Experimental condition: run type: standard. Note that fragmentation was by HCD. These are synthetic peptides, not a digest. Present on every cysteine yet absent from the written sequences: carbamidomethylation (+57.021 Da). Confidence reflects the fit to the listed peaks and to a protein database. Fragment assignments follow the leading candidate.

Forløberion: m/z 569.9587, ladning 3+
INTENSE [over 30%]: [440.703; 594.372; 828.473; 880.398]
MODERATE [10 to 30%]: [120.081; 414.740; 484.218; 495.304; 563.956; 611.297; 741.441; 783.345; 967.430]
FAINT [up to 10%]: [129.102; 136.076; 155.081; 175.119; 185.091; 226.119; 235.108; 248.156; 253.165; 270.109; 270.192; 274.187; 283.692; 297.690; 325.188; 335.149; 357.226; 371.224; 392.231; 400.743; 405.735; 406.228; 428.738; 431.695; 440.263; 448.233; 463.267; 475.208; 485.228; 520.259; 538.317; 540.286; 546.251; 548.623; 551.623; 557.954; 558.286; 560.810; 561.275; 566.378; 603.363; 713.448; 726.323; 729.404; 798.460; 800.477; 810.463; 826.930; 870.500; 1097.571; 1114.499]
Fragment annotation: 120.08: immonium F, 136.08: immonium Y, 155.08: int PG, 175.12: y1, 185.09: int SP, 226.12: int PQ, 235.11: int FS, 248.16: b4^2+, 253.17: b2-NH3, 270.11: int PGD, 270.19: b2, 297.69: b5^2+, 325.19: int PQV, 335.15: y2, 371.22: b6^2+, 405.74: b7-H2O^2+, 406.23: b7-NH3^2+, 414.74: b7^2+, 431.70: y7-H2O^2+, 440.70: y7^2+, 448.23: y3, 463.27: b8^2+, 484.22: y8^2+, 495.30: b4, 540.29: b10-H2O^2+, 563.96: precursor-H2O^3+, 566.38: a5, 594.37: b5, 611.30: y4, 713.45: a6, 726.32: y5, 741.44: b6, 783.35: y6, 800.48: a7, 810.46: b7-H2O, 828.47: b7, 880.40: y7, 967.43: y8, 1097.57: b10, 1114.50: y9
Candidate peptides:
#1 LRPQVFSPGDYICR (confidence 0.99)
Modifications: only the fixed ones | Molecular formula: C76H118N22O21S | Neutral mass: 1706.854 Da | Residues the ladder does not order: L1-R2, P3-Q4